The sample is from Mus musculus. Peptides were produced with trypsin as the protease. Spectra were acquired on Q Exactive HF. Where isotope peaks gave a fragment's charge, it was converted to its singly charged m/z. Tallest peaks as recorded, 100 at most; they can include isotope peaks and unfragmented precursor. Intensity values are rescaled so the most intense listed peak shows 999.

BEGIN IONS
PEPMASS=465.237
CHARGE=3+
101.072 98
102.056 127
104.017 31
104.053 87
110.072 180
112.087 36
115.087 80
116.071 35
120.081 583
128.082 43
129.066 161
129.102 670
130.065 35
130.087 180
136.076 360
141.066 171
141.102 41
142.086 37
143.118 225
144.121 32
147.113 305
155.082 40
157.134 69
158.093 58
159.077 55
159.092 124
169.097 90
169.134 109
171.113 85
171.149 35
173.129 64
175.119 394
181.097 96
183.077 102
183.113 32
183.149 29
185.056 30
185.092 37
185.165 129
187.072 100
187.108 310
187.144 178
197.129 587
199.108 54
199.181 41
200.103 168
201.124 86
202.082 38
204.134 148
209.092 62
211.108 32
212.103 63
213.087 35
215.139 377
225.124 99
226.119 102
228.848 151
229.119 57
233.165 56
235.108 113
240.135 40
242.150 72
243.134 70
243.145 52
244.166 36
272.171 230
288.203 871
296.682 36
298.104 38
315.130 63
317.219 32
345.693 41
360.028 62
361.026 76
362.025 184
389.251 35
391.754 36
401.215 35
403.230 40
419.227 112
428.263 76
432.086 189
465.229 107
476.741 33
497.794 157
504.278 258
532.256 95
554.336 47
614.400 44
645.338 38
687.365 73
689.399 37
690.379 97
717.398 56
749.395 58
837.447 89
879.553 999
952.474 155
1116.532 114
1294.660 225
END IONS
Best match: EIAQDFK[Carboxymethyl]TDLR (prob. 0.75)
Assigned peaks: imm. Q = 101.072 | a1 = 102.056 | imm. R-NH3 = 112.087 | imm. F = 120.081 | y1-NH3 = 158.093 | y1 = 175.119 | a2 = 215.139 | b2-H2O = 225.124 | b2 = 243.134 | y2 = 288.203 | AQD internal = 315.130 | y5(2+) = 345.693 | y3 = 403.230 | y6(2+) = 419.227 | y7(2+) = 476.741 | y4 = 504.278 | y8-NH3(2+) = 532.256 | y5 = 690.379 | y6 = 837.447 | y7 = 952.474